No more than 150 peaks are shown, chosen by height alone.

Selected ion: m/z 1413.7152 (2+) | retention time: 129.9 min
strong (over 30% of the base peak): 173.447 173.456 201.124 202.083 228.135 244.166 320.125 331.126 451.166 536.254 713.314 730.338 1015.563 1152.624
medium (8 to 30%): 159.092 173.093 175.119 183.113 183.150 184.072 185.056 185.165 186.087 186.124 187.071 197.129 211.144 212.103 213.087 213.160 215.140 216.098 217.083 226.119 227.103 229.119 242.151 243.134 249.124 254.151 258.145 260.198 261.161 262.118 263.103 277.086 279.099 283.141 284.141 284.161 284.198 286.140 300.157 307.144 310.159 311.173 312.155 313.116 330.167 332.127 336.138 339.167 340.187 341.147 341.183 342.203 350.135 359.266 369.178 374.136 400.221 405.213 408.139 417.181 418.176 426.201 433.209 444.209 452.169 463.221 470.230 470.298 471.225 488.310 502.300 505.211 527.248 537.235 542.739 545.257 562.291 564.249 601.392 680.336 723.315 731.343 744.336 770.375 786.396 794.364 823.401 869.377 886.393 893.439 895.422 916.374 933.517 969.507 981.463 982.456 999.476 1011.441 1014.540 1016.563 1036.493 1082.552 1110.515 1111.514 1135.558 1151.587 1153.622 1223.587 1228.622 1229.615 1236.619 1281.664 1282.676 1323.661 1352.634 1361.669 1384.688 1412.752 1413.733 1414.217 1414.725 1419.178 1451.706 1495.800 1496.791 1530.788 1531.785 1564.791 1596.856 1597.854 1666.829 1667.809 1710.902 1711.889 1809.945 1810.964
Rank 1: NSEITNASSIVNTTLEHGEEVLEVIK (prob. 0.90)
PTMs: none
Elemental formula: C120H200N32O46
Calculated mass: 2825.4294 Da
Precursor mass error: -4.8 ppm
Explained intensity: 30%
Fragment ions: 331.126 -> b3; 202.083 -> b2; 1152.624 -> y10; 730.338 -> b7; 1015.563 -> y9; 713.314 -> b7-NH3; 444.209 -> b4; 260.198 -> y2; 601.392 -> y5; 359.266 -> y3; 488.310 -> y4; 1809.945 -> y16; 330.167 -> internal SEI; 342.203 -> internal EVL; 1710.902 -> y15; 1016.563 -> y9 M+1; 313.116 -> b3-H2O; 332.127 -> b3 M+1; 1281.664 -> y11; 1153.622 -> y10 M+1; 527.248 -> b5-H2O; 185.056 -> b2-NH3; 400.221 -> internal ITNA; 312.155 -> internal SEI-H2O; 1596.856 -> y14; 184.072 -> b2-H2O; 470.298 -> y4-H2O; 545.257 -> b5; 1495.800 -> y13; 426.201 -> b4-H2O; 1282.676 -> y11 M+1; 731.343 -> b7 M+1; 886.393 -> b9-H2O; 1597.854 -> y14 M+1; 1496.791 -> y13 M+1; 999.476 -> b19 2+

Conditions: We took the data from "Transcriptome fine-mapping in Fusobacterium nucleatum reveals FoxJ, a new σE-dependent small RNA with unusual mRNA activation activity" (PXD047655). Taxon: Fusobacterium nucleatum subsp. nucleatum ATCC 23726. The sample: strain: ATCC 23726; material: cells; genome: NZ_CP028109.1. Peptides were produced with trypsin as the protease. Acquired on Orbitrap Fusion with HCD.